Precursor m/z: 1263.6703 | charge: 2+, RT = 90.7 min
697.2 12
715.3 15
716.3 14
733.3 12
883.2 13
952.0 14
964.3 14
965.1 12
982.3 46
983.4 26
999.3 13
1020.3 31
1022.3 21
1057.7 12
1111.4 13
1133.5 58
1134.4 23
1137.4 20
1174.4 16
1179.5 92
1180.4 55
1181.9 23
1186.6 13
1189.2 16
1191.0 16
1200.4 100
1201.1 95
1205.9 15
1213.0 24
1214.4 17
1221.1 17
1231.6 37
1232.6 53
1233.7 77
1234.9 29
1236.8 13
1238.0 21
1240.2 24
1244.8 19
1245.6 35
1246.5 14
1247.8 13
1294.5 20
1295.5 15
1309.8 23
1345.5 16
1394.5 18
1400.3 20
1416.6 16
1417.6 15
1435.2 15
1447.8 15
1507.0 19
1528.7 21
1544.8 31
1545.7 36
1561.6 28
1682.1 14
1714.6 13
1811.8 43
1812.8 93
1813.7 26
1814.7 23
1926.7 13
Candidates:
* GVAALTSDPAVQAIVLDTASD(+57.02)VLDK 0.35
* GVAALTSDPAVQAIVLDTASDVLD(+57.02)K 0.30
Observed mass: 2525.326 Da
Identified fragments (best match): 1133.5 = y10; 1232.6 = y11; 982.3 = b11; 1811.8 = y17; 1545.7 = y14 iso1; 1544.8 = y14; 1020.3 = y9; 983.4 = b11 iso1; 1134.4 = y10 iso1; 1294.5 = b14; 1507.0 = b16; 1416.6 = y13; 1345.5 = y12; 715.3 = b8; 1295.5 = b14 iso1; 1417.6 = y13 iso1; 964.3 = b11-H2O or y18++; 1926.7 = y18; 883.2 = b10; 733.3 = y6; 697.2 = b8-H2O

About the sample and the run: Protein digestion was performed with trypsin. How were the ions fragmented? By CID. Expect fragment mass errors of up to 0.5 m/z.